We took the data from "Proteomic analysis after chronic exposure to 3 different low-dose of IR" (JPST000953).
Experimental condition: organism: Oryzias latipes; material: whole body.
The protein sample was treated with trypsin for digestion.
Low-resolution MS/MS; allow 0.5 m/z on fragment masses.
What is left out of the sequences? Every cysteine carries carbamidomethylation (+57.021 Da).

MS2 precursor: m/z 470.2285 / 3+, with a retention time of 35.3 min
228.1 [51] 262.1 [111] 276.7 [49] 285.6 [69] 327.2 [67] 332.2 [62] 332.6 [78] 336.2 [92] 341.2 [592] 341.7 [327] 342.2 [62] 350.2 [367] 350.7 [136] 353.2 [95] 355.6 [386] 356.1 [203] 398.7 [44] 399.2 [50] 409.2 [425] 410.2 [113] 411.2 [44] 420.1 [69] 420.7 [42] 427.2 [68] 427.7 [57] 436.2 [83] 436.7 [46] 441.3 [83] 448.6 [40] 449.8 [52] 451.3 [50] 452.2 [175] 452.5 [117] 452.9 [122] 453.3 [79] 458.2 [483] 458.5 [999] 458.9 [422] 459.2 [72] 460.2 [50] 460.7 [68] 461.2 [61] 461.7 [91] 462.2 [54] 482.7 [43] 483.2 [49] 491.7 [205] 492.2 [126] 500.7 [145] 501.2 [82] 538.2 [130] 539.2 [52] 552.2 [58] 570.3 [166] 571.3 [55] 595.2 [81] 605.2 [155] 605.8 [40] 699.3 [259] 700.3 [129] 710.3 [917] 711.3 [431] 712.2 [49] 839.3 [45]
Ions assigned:
- 262.1: y2 +SR
- 409.2: y3 +F
- 538.2: y4 +E
- 595.2: y5 +G
- 710.3: y6 +N(deam)
- 355.6: y6++
- 839.3: y7 +E
- 420.1: y7++
- 228.1: b2 +AR
- 341.2: b3 +L
- 570.3: b5 +QT
- 285.6: b5++
- 699.3: b6 +E
- 350.2: b6++
- 436.2: b8++ +N(deam)G
- 500.7: b9++ +E
- 461.7: y8-H2O++
- 451.3: b4-H2O
- 452.2: b4-NH3
- 491.7: b9-H2O++
- 441.3: a4
- 410.2: y3 isotope
- 539.2: y4 isotope
- 571.3: b5 isotope
- 700.3: b6 isotope
- 711.3: y6 isotope
Candidate sequences:
  ARLQTEN(deam)GEFSR, probability 98%
Modifications: deamidation on N7 | Elemental formula: C58H93N19O22 | Monoisotopic mass: 1407.6743 Da | Precursor mass error: -7.5 ppm | Share of listed intensity explained: 53% | Bond coverage: 8 of 11 | Neutral mass: 1407.664 Da | Order not fixed by the main ion series: A1-R2, Q4-T5, S11-R12